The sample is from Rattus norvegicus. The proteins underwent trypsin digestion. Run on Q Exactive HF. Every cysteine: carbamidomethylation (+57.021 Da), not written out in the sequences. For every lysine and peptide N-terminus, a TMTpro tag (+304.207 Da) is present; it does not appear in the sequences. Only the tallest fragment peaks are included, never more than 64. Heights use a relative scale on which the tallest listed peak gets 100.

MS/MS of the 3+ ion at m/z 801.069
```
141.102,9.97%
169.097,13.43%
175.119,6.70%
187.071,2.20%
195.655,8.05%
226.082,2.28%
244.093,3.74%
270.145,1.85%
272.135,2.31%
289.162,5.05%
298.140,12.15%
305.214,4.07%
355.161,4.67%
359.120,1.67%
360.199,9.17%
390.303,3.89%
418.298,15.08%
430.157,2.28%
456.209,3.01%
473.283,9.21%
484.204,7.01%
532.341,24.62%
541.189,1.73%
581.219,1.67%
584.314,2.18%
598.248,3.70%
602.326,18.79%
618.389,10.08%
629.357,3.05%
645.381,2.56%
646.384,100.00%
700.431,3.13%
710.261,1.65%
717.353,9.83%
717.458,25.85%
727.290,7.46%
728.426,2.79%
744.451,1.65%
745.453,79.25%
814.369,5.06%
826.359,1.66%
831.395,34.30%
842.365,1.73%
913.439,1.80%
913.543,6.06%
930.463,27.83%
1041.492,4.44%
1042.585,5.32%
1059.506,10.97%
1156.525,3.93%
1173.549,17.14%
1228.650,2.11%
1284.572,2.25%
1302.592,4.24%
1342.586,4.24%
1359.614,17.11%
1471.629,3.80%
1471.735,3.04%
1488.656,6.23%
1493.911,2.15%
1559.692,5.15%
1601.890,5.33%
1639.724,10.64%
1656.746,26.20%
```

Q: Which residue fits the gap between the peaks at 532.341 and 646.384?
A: gap=114.043; residue=asparagine (N); residue mass=114.043

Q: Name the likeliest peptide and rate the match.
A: INNVPAEGENEVNN(+0.98)ELANR
Reliability: 99%

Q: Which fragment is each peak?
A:
175.12: y1
289.16: y2
360.20: y3
473.28: y4
602.33: y5
717.35: y6
831.40: y7
930.46: y8
1059.51: y9
1173.55: y10
1302.59: y11
1359.61: y12
1488.66: y13
1559.69: y14
1656.75: y15
418.30: b1
532.34: b2
646.38: b3
745.45: b4
913.54: b6
1042.59: b7
1228.65: b9
1471.74: b11
272.14: y2-NH3
584.31: y5-H2O
814.37: y7-NH3
913.44: y8-NH3
1041.49: y9-H2O
1156.53: y10-NH3
1284.57: y11-H2O
1342.59: y12-NH3
1471.63: y13-NH3
1639.72: y15-NH3
629.36: b3-NH3
728.43: b4-NH3
390.30: a1
618.39: a3
717.46: a4
141.10: internal-PA-CO
169.10: internal-PA
187.07: internal-EG
226.08: internal-EN-H2O
244.09: internal-EN
298.14: internal-PAE
355.16: internal-PAEG
359.12: internal-NN(+0.98)E
430.16: internal-EGEN
484.20: internal-PAEGE
598.25: internal-PAEGEN
305.21: cleaved tag

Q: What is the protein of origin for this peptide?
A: Fam49b protein (Cyrib, B2GUZ9), residues 168 to 186.

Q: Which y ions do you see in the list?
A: y1, y2, y3, y4, y5, y6, y7, y8, y9, y10, y11, y12, y13, y14 and y15.

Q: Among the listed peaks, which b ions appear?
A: b1, b2, b3, b4, b6, b7, b9 and b11.